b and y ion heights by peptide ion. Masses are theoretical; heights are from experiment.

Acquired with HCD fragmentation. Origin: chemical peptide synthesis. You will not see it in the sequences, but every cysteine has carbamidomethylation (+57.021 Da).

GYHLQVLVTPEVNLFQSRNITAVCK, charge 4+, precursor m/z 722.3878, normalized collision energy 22
136.075;0.006 = Imm-Y
307.143;0.012 = y2
349.685;0.019 = b6++
350.190;0.008 = y9+++
358.151;0.010 = b3
406.227;0.123 = b7++
455.761;0.183 = b8++
471.235;0.010 = b4
506.285;0.349 = b9++
578.297;0.017 = y5
588.811;0.018 = y10++
599.294;0.031 = b5
619.332;0.036 = b11++
625.996;0.958 = y16+++
659.679;0.291 = y17+++
662.346;0.118 = y11++
668.867;0.020 = b12++
698.362;0.135 = b6
725.888;0.012 = b13++
775.909;0.145 = y13++
782.430;0.022 = b14++
805.424;0.010 = y7
811.446;0.182 = b7
825.443;0.087 = y14++
889.965;0.053 = y15++
910.515;0.238 = b8
938.491;1.000 = y16++
989.015;0.233 = y17++
1011.562;0.202 = b9
1038.549;0.125 = y18++
1237.658;0.011 = b11

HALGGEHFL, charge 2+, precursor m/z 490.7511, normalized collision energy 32
132.102;0.021 = y1
209.103;0.700 = b2
279.170;0.205 = y2
322.187;0.076 = b3
351.670;0.996 = b7++
379.209;0.020 = b4
416.229;0.172 = y3
425.204;0.132 = b8++
436.230;0.050 = b5
545.272;0.013 = y4
565.273;1.000 = b6
602.293;0.029 = y5
659.315;0.149 = y6
702.332;0.285 = b7
772.399;0.234 = y7
843.436;0.189 = y8

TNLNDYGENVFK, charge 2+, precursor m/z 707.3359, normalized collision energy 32
147.113;0.340 = y1
216.098;1.000 = b2
294.181;0.307 = y2
329.182;0.164 = b3
393.250;0.092 = y3
507.293;0.133 = y4
636.335;0.072 = y5
693.357;0.428 = y6
856.420;0.364 = y7
971.447;0.306 = y8
1085.490;0.478 = y9
1198.574;0.225 = y10

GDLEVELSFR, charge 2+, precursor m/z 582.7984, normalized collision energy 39
173.056;0.103 = b2
175.119;0.297 = y1
286.140;0.266 = b3
322.187;0.127 = y2
409.219;0.312 = y3
415.182;0.100 = b4
514.251;0.017 = b5
522.303;0.562 = y4
643.293;0.002 = b6
651.346;0.818 = y5
750.414;1.000 = y6
879.457;0.484 = y7
992.541;0.056 = y8